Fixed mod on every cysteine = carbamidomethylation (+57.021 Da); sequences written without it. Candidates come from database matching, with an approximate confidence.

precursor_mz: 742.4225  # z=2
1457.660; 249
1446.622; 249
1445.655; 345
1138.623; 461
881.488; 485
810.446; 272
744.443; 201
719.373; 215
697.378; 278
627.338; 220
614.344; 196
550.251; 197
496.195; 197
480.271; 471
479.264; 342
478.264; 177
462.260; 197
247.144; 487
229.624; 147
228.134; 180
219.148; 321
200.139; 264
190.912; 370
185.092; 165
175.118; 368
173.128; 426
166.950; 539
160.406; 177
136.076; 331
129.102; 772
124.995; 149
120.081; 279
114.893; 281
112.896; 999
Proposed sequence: VFVSGLAISVHQAR
Confidence: very likely, 90%
Precursor error: -0.2 ppm
Share of listed intensity explained: 27%
Cleavages seen: 6 of 13
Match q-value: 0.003
Source protein: Ribosomal protein S4 (H312_00789, A0A059F428)
Position in protein: 118-131
Annotation: y1 at 175.118, y6 at 697.378, y7 at 810.446, y8 at 881.488, y11 at 1138.623, b2 at 247.144, a2 at 219.148, imm(F) at 120.081

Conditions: Sample source (organism): Anncaliia algerae. Digestion enzyme: trypsin. Instrument = Q Exactive HF; fragmentation = HCD.